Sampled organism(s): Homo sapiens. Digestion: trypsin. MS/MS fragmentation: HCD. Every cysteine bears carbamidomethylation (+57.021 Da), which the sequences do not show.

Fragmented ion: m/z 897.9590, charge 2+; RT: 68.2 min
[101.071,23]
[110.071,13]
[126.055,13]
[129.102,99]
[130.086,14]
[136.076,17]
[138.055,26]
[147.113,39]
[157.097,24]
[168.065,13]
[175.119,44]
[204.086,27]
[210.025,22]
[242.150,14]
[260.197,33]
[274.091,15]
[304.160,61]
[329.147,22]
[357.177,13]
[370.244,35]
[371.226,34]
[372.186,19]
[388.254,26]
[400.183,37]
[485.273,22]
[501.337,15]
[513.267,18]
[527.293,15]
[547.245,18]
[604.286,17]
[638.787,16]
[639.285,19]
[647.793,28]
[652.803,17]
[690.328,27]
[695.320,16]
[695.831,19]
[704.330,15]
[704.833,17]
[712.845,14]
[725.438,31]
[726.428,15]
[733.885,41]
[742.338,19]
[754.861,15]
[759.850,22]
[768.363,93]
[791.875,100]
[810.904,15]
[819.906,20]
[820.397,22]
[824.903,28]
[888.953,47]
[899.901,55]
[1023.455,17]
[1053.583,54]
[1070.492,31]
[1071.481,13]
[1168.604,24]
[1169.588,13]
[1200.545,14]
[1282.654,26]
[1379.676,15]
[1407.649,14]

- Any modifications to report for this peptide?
  Reportable modification: yes; deamidation on N8.

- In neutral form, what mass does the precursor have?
  That works out to 1793.903 Da: (m/z − 1.00728) × 2.

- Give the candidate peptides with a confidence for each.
  GVGDAINN(+0.98)GRDHSIQIK, probability 99%

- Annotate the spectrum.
  immonium Q	101.071
immonium H	110.071
a2	129.102
y1-NH3	130.086
y1	147.113
b2	157.097
IQ internal	242.150
y2	260.197
b4	329.147
GDAI internal	357.177
y3-H2O	370.244
y3-NH3	371.226
a5	372.186
y3	388.254
b5	400.183
a6	485.273
y4	501.337
b6	513.267
y9^2	527.293
b13-H2O^2	638.787
b13-NH3^2	639.285
b13^2	647.793
b14-H2O^2	695.320
b14-NH3^2	695.831
b14^2	704.330
b14^2 iso1	704.833
y6	725.438
y13^2	733.885
b8	742.338
b15-NH3^2	759.850
b15^2	768.363
y15-H2O^2	810.904
y15^2	819.906
b16^2	824.903
p-H2O^2	888.953
y9	1053.583
b11	1070.492
y10	1168.604
y11	1282.654
b14	1407.649

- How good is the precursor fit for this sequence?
  The mass error is +0.8 ppm, as the calculated m/z is 897.9583.

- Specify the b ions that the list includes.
  b2, b4, b5, b6, b8, b11, b13, b14, b15 and b16.

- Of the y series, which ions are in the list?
  y1, y2, y3, y4, y6, y9, y10, y11, y13 and y15.

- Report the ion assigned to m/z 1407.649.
  At m/z 1407.649: b14, corresponding to the first 14 residues (GVGDAINNGRDHSI), charge 1+.